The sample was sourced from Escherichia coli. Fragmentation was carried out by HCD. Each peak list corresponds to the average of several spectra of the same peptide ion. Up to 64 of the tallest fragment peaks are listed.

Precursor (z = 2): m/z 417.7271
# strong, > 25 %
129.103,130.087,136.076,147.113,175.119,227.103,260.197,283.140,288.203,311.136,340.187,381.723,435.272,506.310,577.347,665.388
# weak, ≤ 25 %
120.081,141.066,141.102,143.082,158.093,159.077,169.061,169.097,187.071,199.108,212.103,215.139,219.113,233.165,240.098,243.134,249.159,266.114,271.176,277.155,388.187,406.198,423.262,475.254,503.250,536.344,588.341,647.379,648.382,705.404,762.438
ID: EGAAAFLR
Estimated confidence: 99%
Theoretical neutral mass: 833.4396 Da; Backbone bonds with an ion: 7 of 7; Source protein: Bacterial non-heme ferritin (ftnA, P0A998); Residues: 37-44; Organism: Escherichia coli; Order taken from the database: none
Assigned peaks: {"y(4)": 506.310, "y(3)": 435.272, "y(1)": 175.119, "y(5)": 577.347, "b(4)-H2O": 311.136, "y(2)": 288.203, "immonium F": 120.081, "b(2)-H2O": 169.061, "y(2)-NH3": 271.176, "y(6)": 648.382, "b(2)": 187.071, "b(3)-H2O": 240.098, "int. AA": 143.082, "y(7)": 705.404, "y(1)-NH3": 158.093, "a(2)": 159.077, "int. AF": 219.113}